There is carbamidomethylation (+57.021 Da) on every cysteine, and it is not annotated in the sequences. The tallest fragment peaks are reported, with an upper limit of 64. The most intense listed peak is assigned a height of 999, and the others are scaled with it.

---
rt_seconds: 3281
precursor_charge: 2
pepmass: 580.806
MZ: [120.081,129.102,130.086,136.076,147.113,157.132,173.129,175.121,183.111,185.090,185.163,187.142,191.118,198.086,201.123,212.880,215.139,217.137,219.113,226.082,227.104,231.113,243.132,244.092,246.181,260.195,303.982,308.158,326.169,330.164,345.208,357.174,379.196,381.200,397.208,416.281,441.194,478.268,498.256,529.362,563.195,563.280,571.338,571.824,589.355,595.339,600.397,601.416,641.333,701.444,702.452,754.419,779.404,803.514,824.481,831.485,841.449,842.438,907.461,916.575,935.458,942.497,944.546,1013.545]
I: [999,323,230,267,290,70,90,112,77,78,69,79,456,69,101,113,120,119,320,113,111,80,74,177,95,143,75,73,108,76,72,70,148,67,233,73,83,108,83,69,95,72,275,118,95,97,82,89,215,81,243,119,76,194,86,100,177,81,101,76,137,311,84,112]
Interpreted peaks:
147.113	y1 +K
260.195	y2 +I
478.268	y4 +SM
641.333	y5 +Y
754.419	y6 +L
841.449	y7 +S
942.497	y8 +T
219.113	b2 +FA
129.102	y1-H2O
130.086	y1-NH3
191.118	a2
173.129	internal SL-CO
183.111	internal SL-H2O
201.123	internal SL
120.081	F immonium
136.076	Y immonium
Best match: FATSLYSMIK 99%
Calculated mass: 1159.5947 Da
Intensity explained: 46%
Backbone bonds with an ion: 7 of 9
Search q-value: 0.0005
Protein match: Annexin A5 (ANXA5, P08758)
Residues: 292-301
Species: Homo sapiens
Precursor neutral mass: 1159.597 Da
Residues the ladder does not order: F1-A2, S7-M8

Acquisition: Organism of origin: Homo sapiens. Sample conditions: strain: RD cell line; EV-A71 strain H; material: cells; medium: DMEM with 2% FBS; treatment: EV-A71 infection + Pien Tze Huang; dose: 20 µg/mL Pien Tze Huang; MOI 0.01; time: 24 h. The digesting enzyme was trypsin. Tandem mass spectra were obtained on Q Exactive HF by means of HCD fragmentation.